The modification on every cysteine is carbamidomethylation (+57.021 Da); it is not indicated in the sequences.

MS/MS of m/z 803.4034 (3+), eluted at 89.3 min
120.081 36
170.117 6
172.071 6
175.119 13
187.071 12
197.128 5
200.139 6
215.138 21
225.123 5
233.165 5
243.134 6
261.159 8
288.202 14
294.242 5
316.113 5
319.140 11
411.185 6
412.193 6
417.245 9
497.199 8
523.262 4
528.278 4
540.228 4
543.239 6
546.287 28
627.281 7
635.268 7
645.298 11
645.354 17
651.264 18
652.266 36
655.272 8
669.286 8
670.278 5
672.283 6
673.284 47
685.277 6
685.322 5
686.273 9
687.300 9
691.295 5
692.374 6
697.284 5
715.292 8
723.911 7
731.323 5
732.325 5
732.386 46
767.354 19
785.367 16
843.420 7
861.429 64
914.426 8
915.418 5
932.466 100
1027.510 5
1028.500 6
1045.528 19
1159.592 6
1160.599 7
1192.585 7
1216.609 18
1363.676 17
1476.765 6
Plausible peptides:
* EIGEENIFLFGNLAESVEEIR	secure
PTMs: none
Molecular formula: C107H166N26O37
Error: -1.0 ppm
Backbone bonds with an ion: 13 of 20
Taxon: Candida albicans
Measured neutral mass: 2407.188 Da
Matched peaks: 120.08 = F immonium; 172.07 = internal GN; 175.12 = y1; 187.07 = internal GE; 215.14 = a2; 225.12 = b2-18; 233.17 = internal IF-28; 243.13 = b2; 261.16 = internal IF; 288.20 = y2; 316.11 = internal GEE; 319.14 = internal FGN; 411.19 = b4-18; 417.25 = y3; 528.28 = y4-18; 540.23 = b5-18; 546.29 = y4; 645.35 = y5; 672.28 = b6; 732.39 = y6; 767.35 = b7-18; 785.37 = b7; 843.42 = y7-18; 861.43 = y7; 914.43 = b8-18; 932.47 = y8; 1027.51 = b9-18; 1028.50 = b9-17; 1159.59 = y10; 1160.60 = y10 isotope; 1192.59 = b10; 1216.61 = y11

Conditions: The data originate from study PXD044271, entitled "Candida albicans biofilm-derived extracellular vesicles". organism=Candida albicans. Sample details: strain: SC5314; material: biofilm-derived extracellular vesicles; medium: RPMI 1640 with HEPES; time: 48 h biofilm growth. Protein cleavage by trypsin. The experiment used Q Exactive HF as its mass spectrometer.